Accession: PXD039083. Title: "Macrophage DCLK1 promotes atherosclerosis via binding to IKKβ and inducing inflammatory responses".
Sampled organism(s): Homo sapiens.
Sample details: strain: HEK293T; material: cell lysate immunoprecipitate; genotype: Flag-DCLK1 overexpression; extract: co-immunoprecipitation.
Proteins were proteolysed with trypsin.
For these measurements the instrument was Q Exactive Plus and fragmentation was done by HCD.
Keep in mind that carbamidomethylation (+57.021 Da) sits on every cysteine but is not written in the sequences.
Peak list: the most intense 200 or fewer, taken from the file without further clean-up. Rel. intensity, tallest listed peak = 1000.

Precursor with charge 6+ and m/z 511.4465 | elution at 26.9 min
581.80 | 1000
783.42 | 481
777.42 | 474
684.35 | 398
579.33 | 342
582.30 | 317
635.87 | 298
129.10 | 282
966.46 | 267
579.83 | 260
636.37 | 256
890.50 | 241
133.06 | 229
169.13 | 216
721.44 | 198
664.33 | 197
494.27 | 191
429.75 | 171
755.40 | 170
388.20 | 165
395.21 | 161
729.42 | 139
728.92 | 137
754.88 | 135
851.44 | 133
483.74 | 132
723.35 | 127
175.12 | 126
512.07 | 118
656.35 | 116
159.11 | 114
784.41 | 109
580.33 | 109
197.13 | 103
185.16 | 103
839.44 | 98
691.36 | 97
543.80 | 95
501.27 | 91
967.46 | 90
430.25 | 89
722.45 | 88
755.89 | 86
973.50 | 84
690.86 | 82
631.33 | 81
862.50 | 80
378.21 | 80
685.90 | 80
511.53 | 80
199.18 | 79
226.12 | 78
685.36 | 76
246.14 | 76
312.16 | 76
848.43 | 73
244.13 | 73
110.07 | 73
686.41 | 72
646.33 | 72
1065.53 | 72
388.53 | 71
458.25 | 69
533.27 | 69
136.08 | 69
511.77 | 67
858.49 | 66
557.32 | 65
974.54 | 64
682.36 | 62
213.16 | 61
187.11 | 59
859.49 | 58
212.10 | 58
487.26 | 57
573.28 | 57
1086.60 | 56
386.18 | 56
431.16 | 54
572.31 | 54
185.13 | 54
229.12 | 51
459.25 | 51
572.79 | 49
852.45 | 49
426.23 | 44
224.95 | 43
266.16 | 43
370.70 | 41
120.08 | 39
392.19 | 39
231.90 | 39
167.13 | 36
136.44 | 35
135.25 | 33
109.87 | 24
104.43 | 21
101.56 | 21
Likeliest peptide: KHFNTGPKPNSTAAGVSVIALDHGFTIKR
ID confidence: fairly high, 90%
Elemental formula: C137H219N41O39 | Monoisotopic mass: 3062.6414 Da | Share of listed intensity explained: 27% | Neutral mass: 3062.635 Da | Residues the ladder does not order: K1-H2, F3-G6, P7-A13, A14-G15, S17-V18, G24-K28
Fragment matches:
175.12: y1
721.44: y6
858.49: y7
429.75: y7++
487.26: y8++
1086.60: y9
543.80: y9++
579.33: y10++
635.87: y11++
728.92: y13++
266.16: b2
229.12: b6+++
690.86: b13++
754.88: b15++
646.33: b12-H2O++
226.12: int TAA-H2O
244.13: int TAA
110.07: H immonium
120.08: F immonium
430.25: y7++ 13C
579.83: y10++ 13C
580.33: y10++ 13C2
636.37: y11++ 13C
691.36: b13++ 13C
722.45: y6 13C
729.42: y13++ 13C